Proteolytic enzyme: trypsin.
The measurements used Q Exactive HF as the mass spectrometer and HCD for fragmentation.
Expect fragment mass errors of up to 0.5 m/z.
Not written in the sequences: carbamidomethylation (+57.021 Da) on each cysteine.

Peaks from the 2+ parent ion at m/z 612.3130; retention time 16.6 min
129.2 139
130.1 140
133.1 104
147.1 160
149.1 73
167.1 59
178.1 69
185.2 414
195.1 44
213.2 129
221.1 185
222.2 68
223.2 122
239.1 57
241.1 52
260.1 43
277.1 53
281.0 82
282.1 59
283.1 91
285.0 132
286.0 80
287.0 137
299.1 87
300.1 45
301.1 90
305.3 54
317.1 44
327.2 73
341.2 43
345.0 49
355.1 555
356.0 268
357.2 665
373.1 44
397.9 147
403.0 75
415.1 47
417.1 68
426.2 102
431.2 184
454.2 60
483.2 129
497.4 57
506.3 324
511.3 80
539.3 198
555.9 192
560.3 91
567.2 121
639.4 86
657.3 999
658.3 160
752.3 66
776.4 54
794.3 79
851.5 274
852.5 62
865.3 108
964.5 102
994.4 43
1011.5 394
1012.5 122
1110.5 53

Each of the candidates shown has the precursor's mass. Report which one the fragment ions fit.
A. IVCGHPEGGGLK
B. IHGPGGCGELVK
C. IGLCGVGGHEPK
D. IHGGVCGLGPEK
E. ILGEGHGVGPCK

A - IVCGHPEGGGLK. A count of matched b and y ions gives 22 for A, 6 for B, 9 for C, 11 for D and 5 for E.

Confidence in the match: 99%
Peak identities: 129.2 = y1-18, 130.1 = y1-17, 147.1 = y1, 185.2 = a2, 195.1 = b2-18, 213.2 = b2, 260.1 = y2, 299.1 = y3-18, 317.1 = y3, 355.1 = b3-18, 357.2 = y4-17, 373.1 = b3, 397.9 = y8^2+, 431.2 = y5, 506.3 = y10^2+, 539.3 = a5, 555.9 = y11^2+, 560.3 = y6, 567.2 = b5, 657.3 = y7, 658.3 = y7 isotope, 776.4 = y8-18, 794.3 = y8, 851.5 = y9, 852.5 = y9 isotope, 964.5 = b10, 994.4 = y10-17, 1011.5 = y10, 1012.5 = y10 isotope, 1110.5 = y11